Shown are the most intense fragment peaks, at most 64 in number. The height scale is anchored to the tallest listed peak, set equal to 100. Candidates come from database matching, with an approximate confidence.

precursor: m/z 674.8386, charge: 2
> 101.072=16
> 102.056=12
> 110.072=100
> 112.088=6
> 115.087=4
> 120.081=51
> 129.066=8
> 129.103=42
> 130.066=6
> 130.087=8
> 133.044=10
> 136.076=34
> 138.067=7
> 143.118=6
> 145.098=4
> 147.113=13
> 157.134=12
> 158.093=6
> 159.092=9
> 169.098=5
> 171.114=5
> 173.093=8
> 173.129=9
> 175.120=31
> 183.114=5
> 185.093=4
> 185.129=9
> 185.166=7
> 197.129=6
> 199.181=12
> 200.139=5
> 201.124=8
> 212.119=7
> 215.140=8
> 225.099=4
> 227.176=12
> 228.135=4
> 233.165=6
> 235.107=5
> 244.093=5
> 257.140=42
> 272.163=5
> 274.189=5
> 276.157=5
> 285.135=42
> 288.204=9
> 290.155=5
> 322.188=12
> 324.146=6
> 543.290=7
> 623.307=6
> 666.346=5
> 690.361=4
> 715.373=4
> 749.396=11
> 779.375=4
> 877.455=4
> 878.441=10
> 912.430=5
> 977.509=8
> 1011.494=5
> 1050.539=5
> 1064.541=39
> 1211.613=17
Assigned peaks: 175.12: y1, 322.19: y2, 749.40: y6, 878.44: y7, 977.51: y8, 1064.54: y9, 1211.61: y10, 285.14: b2, 158.09: y1-NH3, 257.14: a2, 235.11: internal-FS, 101.07: Imm-Q, 102.06: Imm-E, 110.07: Imm-H, 112.09: Imm-R-NH3, 120.08: Imm-F
Possible sequences:
- HFSVEGQLEFR [0.99]
Elemental formula: C61H89N17O18; Precursor mass error: +4.1 ppm; Intensity explained: 52%; Cleavages seen: 7 of 10

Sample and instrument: Sample conditions: organism: Homo sapiens; hepatitis C virus; strain: Huh7.5; material: cell lysate streptavidin pull-down; extract: biotinylated proteins, streptavidin enrichment, in-gel trypsin digest. The enzyme used for digestion was trypsin. MS instrument: Q Exactive | fragmentation: HCD.